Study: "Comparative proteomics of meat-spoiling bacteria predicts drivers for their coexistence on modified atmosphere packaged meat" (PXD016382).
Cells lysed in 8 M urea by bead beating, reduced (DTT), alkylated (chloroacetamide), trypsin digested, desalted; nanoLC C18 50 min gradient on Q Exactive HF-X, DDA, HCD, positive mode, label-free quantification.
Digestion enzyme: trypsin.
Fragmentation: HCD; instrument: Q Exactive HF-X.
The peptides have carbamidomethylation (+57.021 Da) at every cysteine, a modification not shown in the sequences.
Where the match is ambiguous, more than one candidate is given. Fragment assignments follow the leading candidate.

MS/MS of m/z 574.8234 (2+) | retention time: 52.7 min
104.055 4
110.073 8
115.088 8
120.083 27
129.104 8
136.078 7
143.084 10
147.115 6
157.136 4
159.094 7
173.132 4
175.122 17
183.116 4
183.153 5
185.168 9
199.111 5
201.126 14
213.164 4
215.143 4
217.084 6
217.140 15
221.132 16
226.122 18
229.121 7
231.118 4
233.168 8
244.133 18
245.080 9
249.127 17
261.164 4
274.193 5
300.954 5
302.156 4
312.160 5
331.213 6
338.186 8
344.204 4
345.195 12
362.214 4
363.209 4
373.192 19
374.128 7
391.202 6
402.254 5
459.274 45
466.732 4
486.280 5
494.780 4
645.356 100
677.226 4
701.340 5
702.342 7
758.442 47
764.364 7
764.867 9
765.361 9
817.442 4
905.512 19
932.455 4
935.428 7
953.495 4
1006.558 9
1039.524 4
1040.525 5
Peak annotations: 175.122 is y1 +R, 274.193 is y2 +V, 331.213 is y3 +G, 402.254 is y4 +A, 459.274 is y5 +G, 645.356 is y6 +W, 758.442 is y7 +I, 905.512 is y8 +F, 1006.558 is y9 +T, 143.084 is b2 +AA, 244.133 is b3 +T, 391.202 is b4 +F, 494.780 is y9-H2O 2+, 226.122 is b3-H2O, 373.192 is b4-H2O, 486.280 is b5-H2O, 115.088 is a2, 363.209 is a4, 221.132 is int(TF-CO), 231.118 is int(TF-H2O), 233.168 is int(FI-CO), 249.127 is int(TF), 261.164 is int(FI), 344.204 is int(TFI-H2O), 362.214 is int(TFI), 120.083 is imm. F, 159.094 is imm. W
ID: AATFIWGAGVR (99%)
Formula: C54H81N15O13
Mass error: +16.0 ppm
Backbone bonds with an ion: 9 of 10
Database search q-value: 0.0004
Residues whose order the peaks leave open: none